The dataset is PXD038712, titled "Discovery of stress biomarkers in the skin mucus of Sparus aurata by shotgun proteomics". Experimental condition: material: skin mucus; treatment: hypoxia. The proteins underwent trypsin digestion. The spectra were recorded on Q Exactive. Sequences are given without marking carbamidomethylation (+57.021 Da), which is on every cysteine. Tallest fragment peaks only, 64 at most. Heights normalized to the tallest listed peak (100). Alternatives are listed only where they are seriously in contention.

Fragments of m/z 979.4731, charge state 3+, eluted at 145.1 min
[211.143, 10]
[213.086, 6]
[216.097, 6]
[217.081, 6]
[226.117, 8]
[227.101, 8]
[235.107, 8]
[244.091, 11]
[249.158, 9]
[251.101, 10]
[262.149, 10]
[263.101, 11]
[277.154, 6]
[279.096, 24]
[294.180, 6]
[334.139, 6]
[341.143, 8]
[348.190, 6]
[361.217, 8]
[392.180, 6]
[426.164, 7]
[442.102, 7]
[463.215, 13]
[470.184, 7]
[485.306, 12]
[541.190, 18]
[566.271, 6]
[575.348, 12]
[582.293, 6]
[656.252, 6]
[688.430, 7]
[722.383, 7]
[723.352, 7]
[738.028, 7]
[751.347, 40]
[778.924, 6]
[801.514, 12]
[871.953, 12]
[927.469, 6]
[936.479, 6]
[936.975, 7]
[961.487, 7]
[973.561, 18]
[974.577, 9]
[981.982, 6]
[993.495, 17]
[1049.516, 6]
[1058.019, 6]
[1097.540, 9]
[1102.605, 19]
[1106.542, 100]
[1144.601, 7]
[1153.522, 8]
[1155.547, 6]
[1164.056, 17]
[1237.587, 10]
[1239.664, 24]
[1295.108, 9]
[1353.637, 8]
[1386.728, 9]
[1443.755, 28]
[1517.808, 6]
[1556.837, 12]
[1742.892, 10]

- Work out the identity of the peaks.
  213.09 internal-DP, 216.10 internal-EN-CO, 227.10 internal-PE, 235.11 internal-DF-CO, 244.09 internal-EN, 249.16 internal-LY-CO, 251.10 internal-YD-CO, 262.15 y2, 263.10 internal-DF, 277.15 internal-LY, 279.10 internal-YD, 341.14 internal-PEN, 348.19 b3, 361.22 y3, 392.18 internal-LYD, 426.16 internal-YDF, 463.22 b4, 470.18 internal-PENE, 541.19 internal-YDFD, 575.35 y5, 656.25 internal-PENEGE, 688.43 y6, 722.38 y13++, 778.92 y14++, 801.51 y7, 871.95 y16++, 927.47 y17-H2O++, 936.48 y17++, 936.98 y17++ M+1, 973.56 y9, 993.50 y18++, 1049.52 y19-NH3++, 1058.02 y19++, 1097.54 y20-H2O++, 1102.61 y10, 1106.54 y20++, 1155.55 y21-NH3++, 1164.06 y21++, 1237.59 y22++, 1239.66 y11, 1295.11 y23++, 1386.73 y12, 1443.76 y13, 1556.84 y14, 1742.89 y16

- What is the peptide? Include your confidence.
  1. ALYDFDPENEGELGFHEGDIITLVSR [99%]

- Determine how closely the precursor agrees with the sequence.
  Referenced to the computed m/z of 979.4698, the error is +3.4 ppm.

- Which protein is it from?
  Endophilin-A (SH3GL1, A0A671WZX0), residues 307 to 332.